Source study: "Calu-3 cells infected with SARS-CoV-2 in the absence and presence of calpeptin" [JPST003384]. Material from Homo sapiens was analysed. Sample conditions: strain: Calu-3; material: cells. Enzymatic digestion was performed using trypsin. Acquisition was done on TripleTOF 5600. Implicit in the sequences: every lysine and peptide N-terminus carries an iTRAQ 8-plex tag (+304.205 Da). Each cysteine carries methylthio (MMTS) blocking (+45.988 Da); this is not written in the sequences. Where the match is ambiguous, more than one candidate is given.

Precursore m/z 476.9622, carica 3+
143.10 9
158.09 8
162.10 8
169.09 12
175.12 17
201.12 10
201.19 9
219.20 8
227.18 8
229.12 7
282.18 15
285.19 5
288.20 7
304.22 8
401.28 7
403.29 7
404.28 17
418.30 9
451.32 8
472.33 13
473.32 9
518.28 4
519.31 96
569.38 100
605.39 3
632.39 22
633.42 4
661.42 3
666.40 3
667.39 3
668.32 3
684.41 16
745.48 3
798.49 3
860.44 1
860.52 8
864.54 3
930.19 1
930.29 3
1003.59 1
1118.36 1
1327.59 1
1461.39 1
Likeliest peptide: VDILDPALLR
P(correct): 0.99
Other candidates: none
Mods: only the fixed ones
Molecular formula: C58[13C]7H113N16[15N]O18
Mass error: -0.5 ppm
Share of listed intensity explained: 65%
Source protein: 26S proteasome regulatory subunit 6A (PSMC3, P17980)
Measured neutral mass: 1427.865 Da
Order taken from the database: P6-A7
Marked peaks: y1 = 175.12, y2 = 288.20, y3 = 401.28, y5 = 569.38, y5 2+ = 285.19, y6 = 684.41, b1 = 404.28, b2 = 519.31, b3 = 632.39, b4 = 745.48, y1-NH3 = 158.09, y6-H2O = 666.40, internal PAL = 282.18